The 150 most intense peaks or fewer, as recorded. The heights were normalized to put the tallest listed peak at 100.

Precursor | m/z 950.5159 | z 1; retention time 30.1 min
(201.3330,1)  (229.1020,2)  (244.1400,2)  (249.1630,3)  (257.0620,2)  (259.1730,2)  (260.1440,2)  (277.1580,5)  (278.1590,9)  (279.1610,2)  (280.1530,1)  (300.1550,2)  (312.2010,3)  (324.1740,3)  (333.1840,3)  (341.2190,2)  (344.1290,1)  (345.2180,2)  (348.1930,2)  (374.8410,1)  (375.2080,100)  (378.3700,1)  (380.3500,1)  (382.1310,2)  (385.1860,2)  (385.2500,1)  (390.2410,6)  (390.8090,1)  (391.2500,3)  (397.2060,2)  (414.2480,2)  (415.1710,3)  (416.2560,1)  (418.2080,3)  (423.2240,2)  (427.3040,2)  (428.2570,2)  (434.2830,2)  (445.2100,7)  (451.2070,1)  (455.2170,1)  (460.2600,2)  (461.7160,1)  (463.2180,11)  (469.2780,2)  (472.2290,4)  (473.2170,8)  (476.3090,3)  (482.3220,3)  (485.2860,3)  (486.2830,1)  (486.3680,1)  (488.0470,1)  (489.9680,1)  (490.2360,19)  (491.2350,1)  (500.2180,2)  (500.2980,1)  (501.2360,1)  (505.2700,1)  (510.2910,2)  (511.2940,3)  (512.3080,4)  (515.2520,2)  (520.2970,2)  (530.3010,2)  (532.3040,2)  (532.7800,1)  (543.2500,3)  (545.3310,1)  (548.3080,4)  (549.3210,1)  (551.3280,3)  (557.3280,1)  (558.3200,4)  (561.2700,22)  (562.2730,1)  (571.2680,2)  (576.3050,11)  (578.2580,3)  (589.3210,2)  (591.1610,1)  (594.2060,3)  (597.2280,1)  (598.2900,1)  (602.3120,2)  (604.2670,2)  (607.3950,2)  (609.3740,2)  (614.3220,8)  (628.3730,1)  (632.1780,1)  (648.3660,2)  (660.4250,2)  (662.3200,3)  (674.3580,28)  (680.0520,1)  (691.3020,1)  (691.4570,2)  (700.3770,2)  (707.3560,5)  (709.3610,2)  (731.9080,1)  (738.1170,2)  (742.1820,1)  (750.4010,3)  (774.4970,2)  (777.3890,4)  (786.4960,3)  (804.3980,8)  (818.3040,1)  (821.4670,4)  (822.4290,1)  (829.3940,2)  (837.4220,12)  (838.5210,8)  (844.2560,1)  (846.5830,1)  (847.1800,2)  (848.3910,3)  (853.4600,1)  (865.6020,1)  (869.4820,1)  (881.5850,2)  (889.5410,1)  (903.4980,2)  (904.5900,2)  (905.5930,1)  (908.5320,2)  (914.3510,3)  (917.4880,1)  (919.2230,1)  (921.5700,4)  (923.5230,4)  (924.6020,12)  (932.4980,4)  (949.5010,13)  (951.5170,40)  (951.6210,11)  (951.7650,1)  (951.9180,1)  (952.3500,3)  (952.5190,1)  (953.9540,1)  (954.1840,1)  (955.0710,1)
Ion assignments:
375.2080 y3 +PMK
490.2360 y4 +D
561.2700 y5 +A
674.3580 y6 +L
837.4220 y7 +Y
277.1580 b2 +LY
390.2410 b3 +L
576.3050 b5 +AD
804.3980 b7 +PM
260.1440 y2-H2O
472.2290 y4-H2O
249.1630 a2
548.3080 a5
932.4980 prec-H2O
229.1020 internal-PM
300.1550 internal-LAD
344.1290 internal-DPM
348.1930 internal-YLA
397.2060 internal-LADP
415.1710 internal-ADPM
463.2180 internal-YLAD
391.2500 b3 iso1
491.2350 y4 iso1
549.3210 a5 iso1
562.2730 y5 iso1
ID: LYLADPMK
Match confidence: 99%
Modified residues: none
Mass error: +15.1 ppm
Explained intensity: 44%
Bond coverage: 6 of 7
Protein: Signal recognition particle 9 kDa protein (SRP9, P49458)
Precursor neutral mass: 949.509 Da

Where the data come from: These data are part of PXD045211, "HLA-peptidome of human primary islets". Material from Homo sapiens was analysed. The sample: material: pancreatic islets; clinical group: non-diabetic donor; treatment: none (untreated); extract: HLA class I-bound peptides (W6/32 immunoprecipitation). Was there a digestion step? No, the peptides were measured without protease treatment. MS/MS acquired on timsTOF SCP.